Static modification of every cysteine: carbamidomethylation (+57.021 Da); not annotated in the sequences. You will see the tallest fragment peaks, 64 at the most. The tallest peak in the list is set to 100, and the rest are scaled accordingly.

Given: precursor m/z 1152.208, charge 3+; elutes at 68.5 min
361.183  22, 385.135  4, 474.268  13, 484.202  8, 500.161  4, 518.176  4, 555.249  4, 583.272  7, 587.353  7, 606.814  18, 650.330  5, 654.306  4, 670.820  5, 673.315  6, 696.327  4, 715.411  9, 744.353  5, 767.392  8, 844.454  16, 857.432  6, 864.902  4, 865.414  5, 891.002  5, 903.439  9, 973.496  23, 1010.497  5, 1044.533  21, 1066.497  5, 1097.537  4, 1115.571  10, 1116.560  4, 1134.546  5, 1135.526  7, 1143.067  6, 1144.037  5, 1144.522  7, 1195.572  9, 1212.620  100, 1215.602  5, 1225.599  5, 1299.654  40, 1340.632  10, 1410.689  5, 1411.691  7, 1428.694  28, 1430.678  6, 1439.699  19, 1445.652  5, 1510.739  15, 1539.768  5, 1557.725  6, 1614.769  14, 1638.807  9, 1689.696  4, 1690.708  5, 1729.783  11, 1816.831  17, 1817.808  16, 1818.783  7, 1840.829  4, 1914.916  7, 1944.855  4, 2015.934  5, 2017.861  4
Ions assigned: 361.18 -> y(3), 385.14 -> DGPD internal, 474.27 -> y(4), 484.20 -> b(5), 583.27 -> b(6), 587.35 -> y(5), 606.81 -> y(11)++, 650.33 -> y(12)++, 654.31 -> b(7), 670.82 -> b(13)++, 715.41 -> y(6), 767.39 -> b(8), 844.45 -> y(7), 973.50 -> y(8), 1044.53 -> y(9), 1097.54 -> b(11), 1115.57 -> y(10), 1212.62 -> y(11), 1299.65 -> y(12), 1340.63 -> b(13), 1410.69 -> y(13)-H2O, 1411.69 -> y(13)-H2O M+1, 1428.69 -> y(13), 1439.70 -> b(14), 1510.74 -> b(15), 1557.73 -> y(14), 1614.77 -> y(15), 1638.81 -> b(16), 1729.78 -> y(16), 1816.83 -> y(17), 1840.83 -> b(18), 1944.86 -> y(18), 2015.93 -> y(19)
Peptide: VDGPDVALKDSDQVAQSDGEESPAAEEQLLGER, probability 0.99
PTMs: none
Chemical formula: C142H228N40O60
Calculated monoisotopic mass: 3453.6019 Da
Matched intensity: 73%
Bonds covered: 23 of 32
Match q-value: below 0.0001
From protein: Protein transport protein Sec31A (Sec31a, Q3UPL0)
Position in protein: 510-542
Observed mass: 3453.602 Da
Residues the ladder does not order: V1-D5, K9-S11, D12-Q13, G31-R33

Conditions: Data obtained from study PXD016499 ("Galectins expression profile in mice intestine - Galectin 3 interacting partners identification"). Species of origin: Mus musculus. Peptides were produced with trypsin as the protease. Ion dissociation was performed by HCD.